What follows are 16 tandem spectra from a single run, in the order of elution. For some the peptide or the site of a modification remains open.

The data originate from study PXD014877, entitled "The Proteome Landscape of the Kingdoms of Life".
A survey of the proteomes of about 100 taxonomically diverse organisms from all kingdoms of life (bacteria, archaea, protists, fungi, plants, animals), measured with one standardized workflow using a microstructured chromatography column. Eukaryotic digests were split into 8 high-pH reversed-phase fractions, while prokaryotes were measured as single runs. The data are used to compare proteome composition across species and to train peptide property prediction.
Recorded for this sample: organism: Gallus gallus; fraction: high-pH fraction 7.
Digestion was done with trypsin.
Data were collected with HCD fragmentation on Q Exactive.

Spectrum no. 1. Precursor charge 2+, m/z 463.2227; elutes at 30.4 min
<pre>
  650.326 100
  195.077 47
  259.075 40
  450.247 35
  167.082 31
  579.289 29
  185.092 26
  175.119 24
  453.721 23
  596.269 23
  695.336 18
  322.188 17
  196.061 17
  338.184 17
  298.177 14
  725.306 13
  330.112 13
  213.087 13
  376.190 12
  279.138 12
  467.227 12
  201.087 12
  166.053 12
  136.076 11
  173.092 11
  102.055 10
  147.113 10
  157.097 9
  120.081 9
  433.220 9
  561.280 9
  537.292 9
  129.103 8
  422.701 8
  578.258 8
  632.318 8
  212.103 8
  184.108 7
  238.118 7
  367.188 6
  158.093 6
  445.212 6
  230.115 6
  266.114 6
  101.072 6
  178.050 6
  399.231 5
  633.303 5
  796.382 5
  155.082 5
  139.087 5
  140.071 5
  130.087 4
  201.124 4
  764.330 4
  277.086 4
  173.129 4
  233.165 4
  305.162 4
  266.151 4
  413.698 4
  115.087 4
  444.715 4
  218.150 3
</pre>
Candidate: QTVEEYR isolated at M+1 0.90
Elemental formula: C39H61N11O15; Monoisotopic mass: 923.4349 Da; Order not fixed by the main ion series: none
Annotated peaks:
101.07	a1
102.06	imm. E
136.08	imm. Y
158.09	y1-NH3
175.12	y1
212.10	b2-H2O
213.09	b2-NH3
230.12	b2
338.18	y2
453.72	parent-H2O(2+)
467.23	y3
578.26	y4-H2O
596.27	y4
695.34	y5
796.38	y6

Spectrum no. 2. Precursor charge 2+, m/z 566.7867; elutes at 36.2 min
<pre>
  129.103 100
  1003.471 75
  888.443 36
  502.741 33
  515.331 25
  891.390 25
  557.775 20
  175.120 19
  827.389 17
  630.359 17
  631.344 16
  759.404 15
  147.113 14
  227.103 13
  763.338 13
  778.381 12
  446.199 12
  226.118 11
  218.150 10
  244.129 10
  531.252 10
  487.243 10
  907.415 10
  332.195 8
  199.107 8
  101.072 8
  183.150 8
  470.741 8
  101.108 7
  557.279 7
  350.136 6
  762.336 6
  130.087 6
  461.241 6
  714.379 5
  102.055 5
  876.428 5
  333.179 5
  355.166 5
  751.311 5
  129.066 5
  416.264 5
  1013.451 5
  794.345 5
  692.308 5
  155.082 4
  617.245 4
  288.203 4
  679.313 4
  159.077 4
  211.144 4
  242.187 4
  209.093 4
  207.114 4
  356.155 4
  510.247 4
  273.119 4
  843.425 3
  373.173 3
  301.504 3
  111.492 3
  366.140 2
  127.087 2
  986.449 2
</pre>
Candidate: KDEEDVQIR isolated at M+1 0.99
Elemental formula: C46H78N14O19; Monoisotopic mass: 1130.5568 Da; Order not fixed by the main ion series: none
Annotated peaks:
101.07	imm. Q
101.11	a1
102.06	imm. E
175.12	y1
226.12	b2-H2O
227.10	b2-NH3
244.13	b2
288.20	y2
355.17	b3-H2O
373.17	b3
416.26	y3
515.33	y4
557.28	parent-H2O(2+)
557.78	parent-NH3(2+)
617.25	b5
630.36	y5
759.40	y6
888.44	y7
986.45	y8-NH3
1003.47	y8

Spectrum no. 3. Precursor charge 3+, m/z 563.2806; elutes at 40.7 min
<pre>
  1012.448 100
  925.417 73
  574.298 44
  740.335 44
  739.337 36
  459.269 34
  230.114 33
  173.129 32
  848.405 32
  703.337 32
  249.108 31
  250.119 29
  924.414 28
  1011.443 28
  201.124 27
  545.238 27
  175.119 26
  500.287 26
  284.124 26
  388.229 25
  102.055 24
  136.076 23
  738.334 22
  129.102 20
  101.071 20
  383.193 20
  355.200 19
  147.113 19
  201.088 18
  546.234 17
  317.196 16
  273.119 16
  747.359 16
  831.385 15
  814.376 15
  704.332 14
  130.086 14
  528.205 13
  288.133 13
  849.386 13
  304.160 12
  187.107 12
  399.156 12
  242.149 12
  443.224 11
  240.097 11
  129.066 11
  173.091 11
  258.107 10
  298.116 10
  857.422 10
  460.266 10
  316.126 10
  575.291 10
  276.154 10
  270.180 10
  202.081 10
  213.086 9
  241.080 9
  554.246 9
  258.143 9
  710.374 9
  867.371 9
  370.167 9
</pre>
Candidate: EK(cam)QLTAEQEDAAAAR 0.60; alternatively (cam)-EKQLTAEQEDAAAAR 0.05; alternatively E(cam)KQLTAEQEDAAAAR 0.05; alternatively other 0.30
Annotated peaks for the first candidate:
101.07	imm. Q
102.06	a1
175.12	y1
317.20	y3
388.23	y4
443.22	b3
459.27	y5
574.30	y6
703.34	y7
710.37	b6-H2O
814.38	y8-NH3
831.39	y8
857.42	b7

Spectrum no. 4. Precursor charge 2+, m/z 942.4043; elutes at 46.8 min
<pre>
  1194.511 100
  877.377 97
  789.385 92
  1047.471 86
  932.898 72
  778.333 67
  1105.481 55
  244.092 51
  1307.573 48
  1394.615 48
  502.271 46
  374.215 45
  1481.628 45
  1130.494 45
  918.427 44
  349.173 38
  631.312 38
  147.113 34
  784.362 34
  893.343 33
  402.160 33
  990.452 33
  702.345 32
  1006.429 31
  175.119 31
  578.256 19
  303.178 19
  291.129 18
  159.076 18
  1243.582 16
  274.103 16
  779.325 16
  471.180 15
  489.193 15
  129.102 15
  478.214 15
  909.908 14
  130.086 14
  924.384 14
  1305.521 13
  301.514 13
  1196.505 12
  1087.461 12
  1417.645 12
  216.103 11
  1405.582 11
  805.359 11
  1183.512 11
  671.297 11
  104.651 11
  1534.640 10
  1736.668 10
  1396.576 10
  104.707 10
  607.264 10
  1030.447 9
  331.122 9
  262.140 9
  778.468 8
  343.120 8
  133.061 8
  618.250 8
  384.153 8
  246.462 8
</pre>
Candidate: EREYPSDLN(deam)GNEESDK isolated at M+1 0.90
Elemental formula: C76H115N21O35; Monoisotopic mass: 1881.7864 Da; Order not fixed by the main ion series: E1-Y4, P5-D7, G10-N11
Annotated peaks:
129.10	y1-H2O
130.09	y1-NH3
147.11	y1
262.14	y2
349.17	y3
478.21	y4
578.26	b4
607.26	y5
778.33	y7
877.38	b7
893.34	y8
932.90	parent-H2O(2+)
990.45	b8
1006.43	y9
1087.46	b9-H2O
1105.48	b9
1305.52	y12
1405.58	b12
1534.64	b13
1736.67	b15

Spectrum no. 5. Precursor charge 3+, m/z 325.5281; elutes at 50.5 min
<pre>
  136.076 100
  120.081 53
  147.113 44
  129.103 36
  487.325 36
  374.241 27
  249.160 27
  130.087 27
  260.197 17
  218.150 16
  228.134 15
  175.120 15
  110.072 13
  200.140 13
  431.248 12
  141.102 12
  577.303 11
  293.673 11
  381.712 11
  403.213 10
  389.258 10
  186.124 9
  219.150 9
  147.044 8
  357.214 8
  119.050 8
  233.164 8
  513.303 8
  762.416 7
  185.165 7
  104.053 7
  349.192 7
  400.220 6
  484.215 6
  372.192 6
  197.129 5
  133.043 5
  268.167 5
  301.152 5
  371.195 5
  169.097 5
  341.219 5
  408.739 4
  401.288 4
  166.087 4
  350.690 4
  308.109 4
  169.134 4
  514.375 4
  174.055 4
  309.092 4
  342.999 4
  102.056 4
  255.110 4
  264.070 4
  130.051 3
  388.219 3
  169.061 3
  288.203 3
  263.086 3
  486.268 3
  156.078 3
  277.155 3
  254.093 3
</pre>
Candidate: IVK(cam)DLMAK 0.55; alternatively IVK(cam)DIMAK 0.20; alternatively other 0.25
Annotated peaks for the first candidate:
104.05	imm. M
129.10	y1-H2O
130.09	y1-NH3
147.11	y1
185.17	a2
200.14	y2-H2O
218.15	y2
349.19	y3
381.71	y6(2+)
400.22	internal-VK(cam)D
431.25	y7(2+)
513.30	b4
577.30	y5
762.42	y6

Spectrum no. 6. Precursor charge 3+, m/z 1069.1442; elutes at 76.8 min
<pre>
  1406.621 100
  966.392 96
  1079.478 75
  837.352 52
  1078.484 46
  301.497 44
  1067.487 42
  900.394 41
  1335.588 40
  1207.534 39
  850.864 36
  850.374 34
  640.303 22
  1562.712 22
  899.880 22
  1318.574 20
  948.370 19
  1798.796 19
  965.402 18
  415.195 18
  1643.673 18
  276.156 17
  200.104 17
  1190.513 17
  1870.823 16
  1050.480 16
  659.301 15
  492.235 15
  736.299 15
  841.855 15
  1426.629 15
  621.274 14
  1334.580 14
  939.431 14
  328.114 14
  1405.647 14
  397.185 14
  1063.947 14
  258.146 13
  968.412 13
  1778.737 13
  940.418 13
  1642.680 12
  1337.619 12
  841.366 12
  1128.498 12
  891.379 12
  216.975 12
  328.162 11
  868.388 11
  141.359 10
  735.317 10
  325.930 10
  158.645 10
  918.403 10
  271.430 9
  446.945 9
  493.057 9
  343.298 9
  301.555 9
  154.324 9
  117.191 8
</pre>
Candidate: EREPQGNQQTEESEGVAQQIETN(deam)ETDEK isolated at M+1 0.90
Elemental formula: C127H202N38O59; Monoisotopic mass: 3203.3974 Da; Order not fixed by the main ion series: E1-E3, P4-Q5, G6-Q8, T10-E12, S13-E14, T25-D26, E27-K28
Annotated peaks:
200.10	internal-AQ
258.15	y2-H2O
276.16	y2
328.16	internal-AQQ
397.19	b3-H2O
415.20	b3
492.24	y4
621.27	y5
640.30	b5
659.30	y11-H2O(2+)
736.30	y6
837.35	y7
841.37	b15-H2O(2+)
841.86	b15-NH3(2+)
850.37	b15(2+)
891.38	b16-NH3(2+)
899.88	b16(2+)
939.43	b8
948.37	y8-H2O
966.39	y8
1050.48	b9-NH3
1067.49	b9
1079.48	y9
1190.51	y10-NH3
1207.53	y10
1318.57	y11-NH3
1335.59	y11
1406.62	y12
1426.63	b12
1562.71	y14
1642.68	b14
1643.67	b14 isotope
1798.80	b16

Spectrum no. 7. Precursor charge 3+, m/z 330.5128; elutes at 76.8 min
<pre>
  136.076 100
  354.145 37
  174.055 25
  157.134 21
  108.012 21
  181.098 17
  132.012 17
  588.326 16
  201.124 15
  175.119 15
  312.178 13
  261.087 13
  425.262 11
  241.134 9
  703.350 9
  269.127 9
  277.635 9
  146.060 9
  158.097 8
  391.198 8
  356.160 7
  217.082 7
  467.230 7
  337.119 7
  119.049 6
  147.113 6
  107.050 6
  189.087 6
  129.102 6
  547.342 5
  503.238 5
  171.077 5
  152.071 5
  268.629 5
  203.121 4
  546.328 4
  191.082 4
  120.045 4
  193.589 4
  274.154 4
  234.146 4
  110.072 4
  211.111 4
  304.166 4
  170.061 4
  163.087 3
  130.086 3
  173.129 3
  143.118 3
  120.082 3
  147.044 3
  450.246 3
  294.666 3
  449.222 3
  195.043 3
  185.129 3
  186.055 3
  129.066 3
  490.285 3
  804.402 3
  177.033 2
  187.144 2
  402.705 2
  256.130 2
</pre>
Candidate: ALTDYIHR isolated at M+1 0.99
Elemental formula: C44H69N13O13; Monoisotopic mass: 987.5138 Da; Order not fixed by the main ion series: A1-L2
Annotated peaks:
110.07	imm. H
136.08	imm. Y
157.13	a2
175.12	y1
185.13	b2
294.67	y4(2+)
312.18	y2
402.71	y6(2+)
425.26	y3
588.33	y4
703.35	y5
804.40	y6

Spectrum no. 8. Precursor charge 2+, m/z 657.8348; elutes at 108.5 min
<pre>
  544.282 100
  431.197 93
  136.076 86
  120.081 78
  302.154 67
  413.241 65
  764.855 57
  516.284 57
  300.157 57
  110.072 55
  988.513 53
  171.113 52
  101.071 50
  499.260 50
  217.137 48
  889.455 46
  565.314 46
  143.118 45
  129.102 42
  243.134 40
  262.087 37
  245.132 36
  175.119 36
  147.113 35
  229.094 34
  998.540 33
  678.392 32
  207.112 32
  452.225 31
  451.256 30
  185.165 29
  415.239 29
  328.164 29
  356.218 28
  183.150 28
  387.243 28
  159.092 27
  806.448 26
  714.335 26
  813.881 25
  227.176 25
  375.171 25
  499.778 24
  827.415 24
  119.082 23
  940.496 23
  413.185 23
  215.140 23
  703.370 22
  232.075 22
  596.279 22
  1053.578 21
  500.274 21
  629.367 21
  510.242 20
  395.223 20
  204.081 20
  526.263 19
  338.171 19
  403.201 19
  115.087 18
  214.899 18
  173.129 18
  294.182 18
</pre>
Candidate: TC(cam)LLISYTTN(deam)K 0.75; alternatively other 0.25
Annotated peaks:
129.10	y1-H2O
136.08	imm. Y
147.11	y1
262.09	b2
375.17	b3
714.34	y6
827.42	y7
940.50	y8
1053.58	y9

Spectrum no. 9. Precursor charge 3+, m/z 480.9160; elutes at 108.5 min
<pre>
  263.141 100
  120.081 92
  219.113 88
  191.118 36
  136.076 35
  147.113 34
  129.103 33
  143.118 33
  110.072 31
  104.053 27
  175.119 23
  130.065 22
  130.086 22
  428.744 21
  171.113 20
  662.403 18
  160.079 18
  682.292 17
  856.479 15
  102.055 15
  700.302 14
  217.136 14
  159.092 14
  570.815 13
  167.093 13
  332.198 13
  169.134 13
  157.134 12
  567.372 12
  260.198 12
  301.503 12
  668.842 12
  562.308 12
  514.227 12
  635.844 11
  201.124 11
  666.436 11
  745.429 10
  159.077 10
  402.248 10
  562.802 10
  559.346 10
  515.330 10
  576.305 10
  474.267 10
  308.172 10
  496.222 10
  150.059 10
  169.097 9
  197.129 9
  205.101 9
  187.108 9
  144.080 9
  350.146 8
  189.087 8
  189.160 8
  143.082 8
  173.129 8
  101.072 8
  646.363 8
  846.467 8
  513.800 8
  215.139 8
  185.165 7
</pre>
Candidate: NGENGIH(cam)FLLNR 0.75; alternatively other 0.25
Annotated peaks:
102.06	imm. E
110.07	imm. H
120.08	imm. F
175.12	y1
402.25	y3
428.74	y6(2+)
513.80	y8(2+)
515.33	y4
562.31	y9-NH3(2+)
570.82	y9(2+)
662.40	y5
856.48	y6

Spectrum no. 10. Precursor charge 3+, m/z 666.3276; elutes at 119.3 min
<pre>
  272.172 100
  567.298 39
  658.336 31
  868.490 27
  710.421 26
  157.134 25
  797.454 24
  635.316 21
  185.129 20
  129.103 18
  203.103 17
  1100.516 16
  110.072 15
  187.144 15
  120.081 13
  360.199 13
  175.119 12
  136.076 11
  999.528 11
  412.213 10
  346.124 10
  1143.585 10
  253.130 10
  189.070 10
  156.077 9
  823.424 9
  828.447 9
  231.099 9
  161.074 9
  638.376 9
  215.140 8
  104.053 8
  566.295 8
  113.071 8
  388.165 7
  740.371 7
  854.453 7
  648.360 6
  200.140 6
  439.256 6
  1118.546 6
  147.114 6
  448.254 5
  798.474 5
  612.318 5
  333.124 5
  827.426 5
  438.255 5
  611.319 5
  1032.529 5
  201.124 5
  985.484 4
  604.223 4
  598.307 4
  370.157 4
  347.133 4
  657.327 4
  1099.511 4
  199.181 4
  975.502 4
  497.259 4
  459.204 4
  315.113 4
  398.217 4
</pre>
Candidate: FLHDVGEYMAAKPPDLGH 0.30; alternatively other 0.70
Annotated peaks:
104.05	imm. M
110.07	imm. H
120.08	imm. F
136.08	imm. Y
156.08	y1
398.22	b3
612.32	b5
635.32	y6

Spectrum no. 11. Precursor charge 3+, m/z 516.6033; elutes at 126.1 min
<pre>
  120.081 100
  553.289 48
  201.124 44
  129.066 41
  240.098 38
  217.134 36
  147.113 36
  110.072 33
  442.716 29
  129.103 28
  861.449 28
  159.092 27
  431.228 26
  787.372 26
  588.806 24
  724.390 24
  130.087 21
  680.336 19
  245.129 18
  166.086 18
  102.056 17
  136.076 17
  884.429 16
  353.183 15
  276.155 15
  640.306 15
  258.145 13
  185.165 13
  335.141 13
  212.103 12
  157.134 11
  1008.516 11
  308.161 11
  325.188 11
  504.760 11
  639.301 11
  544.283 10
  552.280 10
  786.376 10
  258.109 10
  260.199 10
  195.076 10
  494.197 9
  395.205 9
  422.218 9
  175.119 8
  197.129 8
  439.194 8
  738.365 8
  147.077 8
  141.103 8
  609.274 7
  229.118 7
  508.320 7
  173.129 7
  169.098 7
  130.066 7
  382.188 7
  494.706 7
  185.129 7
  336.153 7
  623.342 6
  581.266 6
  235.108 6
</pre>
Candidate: EQIAPFHTDFTIK isolated at M+1 0.99
Elemental formula: C72H107N17O21; Monoisotopic mass: 1545.7827 Da; Order not fixed by the main ion series: E1-Q2, F10-T11
Annotated peaks:
102.06	a1
110.07	imm. H
120.08	imm. F
129.10	y1-H2O
130.09	y1-NH3
141.10	internal-AP-CO
147.11	y1
157.13	internal-IA-CO
169.10	internal-AP
185.13	internal-IA
217.13	internal-PF-CO
240.10	b2-H2O
245.13	internal-PF
258.11	b2
260.20	y2
353.18	b3-H2O
382.19	internal-PFH
422.22	y7-H2O(2+)
431.23	y7(2+)
504.76	y8(2+)
508.32	y4
544.28	y9-H2O(2+)
553.29	y9(2+)
588.81	y10(2+)
623.34	y5
724.39	y6
861.45	y7
1008.52	y8

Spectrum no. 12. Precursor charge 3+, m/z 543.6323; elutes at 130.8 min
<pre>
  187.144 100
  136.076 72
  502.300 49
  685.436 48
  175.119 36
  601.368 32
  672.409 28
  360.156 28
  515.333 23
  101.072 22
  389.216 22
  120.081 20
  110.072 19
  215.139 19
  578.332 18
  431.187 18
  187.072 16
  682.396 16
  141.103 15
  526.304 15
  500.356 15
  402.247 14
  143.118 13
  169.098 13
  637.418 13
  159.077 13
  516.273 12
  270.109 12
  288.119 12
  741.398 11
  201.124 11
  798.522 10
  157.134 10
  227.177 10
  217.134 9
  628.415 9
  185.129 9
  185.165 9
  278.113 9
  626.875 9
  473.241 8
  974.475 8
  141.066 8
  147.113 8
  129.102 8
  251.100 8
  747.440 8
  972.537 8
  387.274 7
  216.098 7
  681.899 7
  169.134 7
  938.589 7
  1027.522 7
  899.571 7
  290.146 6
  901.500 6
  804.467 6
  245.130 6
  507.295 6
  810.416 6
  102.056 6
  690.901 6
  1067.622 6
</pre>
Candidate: APAPLGAYSQAVLVDR isolated at M+1 0.98
Elemental formula: C73H118N20O22; Monoisotopic mass: 1626.8730 Da; Order not fixed by the main ion series: A1-P2, A3-G6, S9-Q10
Annotated peaks:
101.07	imm. Q
136.08	imm. Y
141.10	a2
169.10	b2
175.12	y1
290.15	y2
389.22	y3
502.30	y4
507.30	b6
578.33	b7
601.37	y5
672.41	y6
741.40	b8
810.42	b9-H2O
1027.52	b11

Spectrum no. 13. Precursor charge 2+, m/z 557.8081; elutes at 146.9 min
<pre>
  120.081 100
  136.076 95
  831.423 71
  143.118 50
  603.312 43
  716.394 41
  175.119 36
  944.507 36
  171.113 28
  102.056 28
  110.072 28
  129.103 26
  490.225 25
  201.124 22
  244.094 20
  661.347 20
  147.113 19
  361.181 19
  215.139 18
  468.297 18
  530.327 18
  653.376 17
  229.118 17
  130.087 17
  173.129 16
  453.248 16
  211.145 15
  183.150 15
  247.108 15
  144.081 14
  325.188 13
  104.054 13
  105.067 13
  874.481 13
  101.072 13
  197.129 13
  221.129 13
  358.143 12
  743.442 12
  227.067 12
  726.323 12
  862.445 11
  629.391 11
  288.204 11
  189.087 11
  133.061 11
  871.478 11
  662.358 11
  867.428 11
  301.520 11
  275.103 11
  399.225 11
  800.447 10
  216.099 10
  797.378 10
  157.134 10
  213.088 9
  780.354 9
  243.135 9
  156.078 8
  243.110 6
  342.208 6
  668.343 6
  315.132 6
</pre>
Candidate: GIIDLIEE(cam)R 0.70; alternatively other 0.30
Annotated peaks:
102.06	imm. E
143.12	a2
171.11	b2
175.12	y1
361.18	y2
399.23	b4
490.23	y3
603.31	y4
716.39	y5
831.42	y6
944.51	y7

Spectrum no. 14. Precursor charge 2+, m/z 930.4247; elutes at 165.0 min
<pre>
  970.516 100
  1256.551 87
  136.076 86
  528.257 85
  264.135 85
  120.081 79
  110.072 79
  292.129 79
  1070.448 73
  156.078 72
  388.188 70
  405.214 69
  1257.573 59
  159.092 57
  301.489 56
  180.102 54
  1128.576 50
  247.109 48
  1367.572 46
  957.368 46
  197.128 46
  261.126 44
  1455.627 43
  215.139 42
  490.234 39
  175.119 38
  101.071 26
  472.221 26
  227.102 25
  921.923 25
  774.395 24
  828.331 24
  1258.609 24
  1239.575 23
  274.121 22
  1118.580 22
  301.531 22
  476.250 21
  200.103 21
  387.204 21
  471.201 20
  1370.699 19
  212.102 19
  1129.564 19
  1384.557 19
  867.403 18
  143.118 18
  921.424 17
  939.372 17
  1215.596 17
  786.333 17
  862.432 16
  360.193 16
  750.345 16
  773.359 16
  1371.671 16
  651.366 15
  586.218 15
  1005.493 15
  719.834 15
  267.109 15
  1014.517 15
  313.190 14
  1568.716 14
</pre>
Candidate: QYLAQWLENQDWEH 0.99
Elemental formula: C85H114N22O26; Monoisotopic mass: 1858.8275 Da; Mass error: +4.0 ppm; Order not fixed by the main ion series: Q1-Y2, N9-Q10, W12-E13
Annotated peaks:
101.07	a1
110.07	imm. H
136.08	imm. Y
156.08	y1
159.09	imm. W
200.10	internal-AQ
264.14	a2
267.11	y2-H2O
274.12	b2-H2O
292.13	b2
313.19	internal-LAQ
387.20	b3-H2O
388.19	b3-NH3
405.21	b3
471.20	y3
476.25	b4
586.22	y4
773.36	b6-NH3
828.33	y6
921.42	parent-H2O(2+)
921.92	parent-NH3(2+)
939.37	y7-H2O
957.37	y7
1014.52	b8-H2O
1070.45	y8
1256.55	y9
1257.57	b10-NH3
1367.57	y10-NH3
1455.63	y11
1568.72	y12

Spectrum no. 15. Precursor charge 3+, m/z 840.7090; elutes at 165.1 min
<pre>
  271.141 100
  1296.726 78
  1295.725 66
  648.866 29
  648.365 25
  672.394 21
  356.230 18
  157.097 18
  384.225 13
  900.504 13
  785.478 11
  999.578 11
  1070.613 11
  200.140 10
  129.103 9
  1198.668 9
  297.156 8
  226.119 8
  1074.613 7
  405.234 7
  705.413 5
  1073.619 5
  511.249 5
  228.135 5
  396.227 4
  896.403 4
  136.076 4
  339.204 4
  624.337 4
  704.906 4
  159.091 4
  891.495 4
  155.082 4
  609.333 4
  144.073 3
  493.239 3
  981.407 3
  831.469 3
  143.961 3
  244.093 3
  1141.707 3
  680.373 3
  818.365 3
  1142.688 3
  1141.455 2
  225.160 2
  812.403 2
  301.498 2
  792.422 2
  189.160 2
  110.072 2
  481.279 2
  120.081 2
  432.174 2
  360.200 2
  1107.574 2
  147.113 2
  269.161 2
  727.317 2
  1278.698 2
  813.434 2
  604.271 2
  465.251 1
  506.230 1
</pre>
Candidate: HWIVDNMPVTWC(cam)YDVEDGQR 0.35; alternatively other 0.65
Annotated peaks:
110.07	imm. H
136.08	imm. Y
159.09	imm. W
360.20	y3
604.27	y5
818.37	y7
896.40	b7
1141.46	y9

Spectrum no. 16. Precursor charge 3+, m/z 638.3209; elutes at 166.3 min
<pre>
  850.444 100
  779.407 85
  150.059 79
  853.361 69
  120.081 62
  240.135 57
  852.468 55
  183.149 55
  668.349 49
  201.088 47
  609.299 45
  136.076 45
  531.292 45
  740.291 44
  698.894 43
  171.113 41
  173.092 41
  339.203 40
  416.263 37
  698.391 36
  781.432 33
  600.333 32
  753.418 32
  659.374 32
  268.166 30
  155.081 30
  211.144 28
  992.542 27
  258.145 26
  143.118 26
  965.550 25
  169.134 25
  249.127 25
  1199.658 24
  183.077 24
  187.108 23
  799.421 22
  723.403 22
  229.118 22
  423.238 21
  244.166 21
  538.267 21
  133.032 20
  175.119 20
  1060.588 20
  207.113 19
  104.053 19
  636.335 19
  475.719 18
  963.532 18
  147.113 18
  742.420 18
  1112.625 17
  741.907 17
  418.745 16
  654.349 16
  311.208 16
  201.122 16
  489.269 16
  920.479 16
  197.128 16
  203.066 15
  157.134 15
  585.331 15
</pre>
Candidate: M(ox)DK(cam)EYLPIAGLADFTR 0.55; alternatively (cam)-M(ox)DKEYLPIAGLADFTR 0.10; alternatively M(ox)DKE(cam)YLPIAGLADFTR 0.05; alternatively other 0.30
Annotated peaks for the first candidate:
104.05	imm. M
120.08	imm. F
136.08	imm. Y
175.12	y1
339.20	internal-PIAG
423.24	y3
475.72	b7(2+)
538.27	y4
609.30	y5
740.29	b5
779.41	y7
850.44	y8
853.36	b6
963.53	y9
1060.59	y10